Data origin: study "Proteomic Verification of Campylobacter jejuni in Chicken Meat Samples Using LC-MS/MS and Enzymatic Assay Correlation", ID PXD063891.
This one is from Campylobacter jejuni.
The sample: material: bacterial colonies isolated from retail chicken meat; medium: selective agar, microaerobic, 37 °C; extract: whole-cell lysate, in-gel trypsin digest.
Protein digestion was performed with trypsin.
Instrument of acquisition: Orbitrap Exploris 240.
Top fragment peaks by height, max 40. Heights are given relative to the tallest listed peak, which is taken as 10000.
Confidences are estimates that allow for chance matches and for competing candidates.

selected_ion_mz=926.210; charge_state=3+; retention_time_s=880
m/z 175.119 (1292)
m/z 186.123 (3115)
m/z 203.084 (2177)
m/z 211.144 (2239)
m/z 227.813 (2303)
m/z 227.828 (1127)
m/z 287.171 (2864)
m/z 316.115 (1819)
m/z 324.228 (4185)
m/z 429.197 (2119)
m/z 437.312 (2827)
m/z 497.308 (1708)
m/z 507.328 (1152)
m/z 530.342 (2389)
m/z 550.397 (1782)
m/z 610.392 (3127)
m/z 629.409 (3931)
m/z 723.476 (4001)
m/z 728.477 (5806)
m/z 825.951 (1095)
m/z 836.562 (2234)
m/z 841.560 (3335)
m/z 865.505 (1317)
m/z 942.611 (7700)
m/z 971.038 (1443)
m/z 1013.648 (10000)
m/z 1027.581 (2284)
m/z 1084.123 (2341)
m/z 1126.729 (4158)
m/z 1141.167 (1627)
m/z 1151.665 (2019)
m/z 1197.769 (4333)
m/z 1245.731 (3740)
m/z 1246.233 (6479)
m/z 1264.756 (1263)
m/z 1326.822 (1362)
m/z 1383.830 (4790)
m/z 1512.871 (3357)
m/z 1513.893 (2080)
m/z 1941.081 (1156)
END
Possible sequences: {"TGKPLLIIAEDIEGEALATLVVNKLR": 0.99}
Modified residues: none
Molecular formula: C125H218N32O38
Calculated monoisotopic mass: 2775.6110 Da
Explained intensity: 91%
Cleavages seen: 18 of 25
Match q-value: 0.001
Organism: Campylobacter jejuni
Observed mass: 2775.608 Da
Ions assigned:
* 1013.648 = y9
* 942.611 = y8
* 1246.233 = y23++ isotope
* 728.477 = y6
* 1383.830 = y13
* 1197.769 = y11
* 324.228 = int(PLL)
* 1126.729 = y10
* 723.476 = b7
* 629.409 = y5
* 1245.731 = y23++
* 1512.871 = y14
* 841.560 = y7
* 610.392 = b6
* 186.123 = int(GK)
* 287.171 = b3
* 437.312 = int(PLLI)
* 530.342 = y4
* 1084.123 = y20++
* 1027.581 = y19++
* 211.144 = int(PL)
* 836.562 = b8
* 429.197 = int(IAED)
* 1151.665 = b11
* 316.115 = int(AED)
* 550.397 = int(PLLII)
* 497.308 = b5
* 971.038 = y18++
* 1326.822 = y12
* 175.119 = y1
* 1264.756 = b12
* 1941.081 = y18
* 507.328 = y9++
* 825.951 = b16++